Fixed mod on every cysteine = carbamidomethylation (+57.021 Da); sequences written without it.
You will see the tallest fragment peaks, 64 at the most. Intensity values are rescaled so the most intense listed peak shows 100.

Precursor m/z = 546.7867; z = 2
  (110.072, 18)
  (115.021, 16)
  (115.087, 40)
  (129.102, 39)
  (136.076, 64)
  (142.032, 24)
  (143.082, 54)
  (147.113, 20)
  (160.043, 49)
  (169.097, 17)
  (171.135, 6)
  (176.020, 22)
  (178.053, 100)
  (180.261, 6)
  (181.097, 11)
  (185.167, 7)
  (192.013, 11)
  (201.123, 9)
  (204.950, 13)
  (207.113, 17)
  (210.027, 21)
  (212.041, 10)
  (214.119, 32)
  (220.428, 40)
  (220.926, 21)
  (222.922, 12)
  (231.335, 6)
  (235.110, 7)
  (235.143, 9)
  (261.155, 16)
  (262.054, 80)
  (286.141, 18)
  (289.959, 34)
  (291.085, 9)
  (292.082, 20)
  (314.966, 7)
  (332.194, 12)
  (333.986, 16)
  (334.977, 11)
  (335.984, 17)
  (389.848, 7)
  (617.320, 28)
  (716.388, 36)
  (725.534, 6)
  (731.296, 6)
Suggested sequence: AAAYVADVANK
Match confidence: 99%
Other contenders: -
Mods: none | Chemical formula: C48H77N13O16 | Mass error: -2.1 ppm | Intensity explained: 35% | Cleavages seen: 7 of 10 | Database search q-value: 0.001 | Measured neutral mass: 1091.559 Da
Ion assignments: 115.087 is a2 | 129.102 is y1-H2O | 136.076 is immonium Y | 143.082 is b2 | 147.113 is y1 | 214.119 is b3 | 261.155 is y2 | 286.141 is int VAD | 332.194 is y3 | 617.320 is y6 | 716.388 is y7

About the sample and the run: For digestion, trypsin was used. The data come from Orbitrap Fusion. Processing: isotope clusters collapsed and converted to charge 1; other peaks left as measured.